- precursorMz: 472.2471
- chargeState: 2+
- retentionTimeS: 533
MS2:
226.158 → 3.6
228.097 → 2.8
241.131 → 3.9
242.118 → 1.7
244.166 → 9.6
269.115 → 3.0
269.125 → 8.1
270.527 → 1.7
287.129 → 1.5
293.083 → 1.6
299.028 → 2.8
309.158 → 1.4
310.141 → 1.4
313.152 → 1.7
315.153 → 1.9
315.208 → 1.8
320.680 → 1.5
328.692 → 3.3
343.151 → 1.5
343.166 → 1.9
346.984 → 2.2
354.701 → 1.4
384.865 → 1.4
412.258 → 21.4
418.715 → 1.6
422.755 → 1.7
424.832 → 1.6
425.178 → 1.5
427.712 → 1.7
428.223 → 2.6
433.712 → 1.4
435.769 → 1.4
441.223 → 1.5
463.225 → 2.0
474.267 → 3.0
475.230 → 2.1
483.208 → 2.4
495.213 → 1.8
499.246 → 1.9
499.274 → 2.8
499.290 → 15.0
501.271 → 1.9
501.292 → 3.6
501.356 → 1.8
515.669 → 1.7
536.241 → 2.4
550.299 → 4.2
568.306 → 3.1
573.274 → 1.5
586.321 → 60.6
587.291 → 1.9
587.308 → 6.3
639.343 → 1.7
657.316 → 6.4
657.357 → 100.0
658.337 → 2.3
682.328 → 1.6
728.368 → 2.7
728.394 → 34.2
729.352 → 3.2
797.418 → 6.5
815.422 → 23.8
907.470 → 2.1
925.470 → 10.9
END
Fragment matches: 244.17 -> y(2), 315.21 -> y(3), 412.26 -> y(4), 499.29 -> y(5), 586.32 -> y(6), 657.36 -> y(7), 728.39 -> y(8), 815.42 -> y(9), 287.13 -> b(4), 568.31 -> y(6)-H2O, 639.34 -> y(7)-H2O, 797.42 -> y(9)-H2O, 269.13 -> b(4)-H2O, 682.33 -> b(9)-H2O
Putative peptide: GASAASSPAPK
Confidence: 0.99
Mods: none
Monoisotopic mass: 942.4771 Da
Mass error: +2.7 ppm
Explained intensity: 70%
Backbone bonds with an ion: 8 of 10
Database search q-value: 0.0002
Species: Mus musculus
Precursor neutral mass: 942.480 Da

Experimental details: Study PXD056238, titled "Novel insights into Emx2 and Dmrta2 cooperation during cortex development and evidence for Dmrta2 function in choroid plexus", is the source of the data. The sample material stems from Mus musculus. The protease used was trypsin. MS/MS acquired on timsTOF Pro.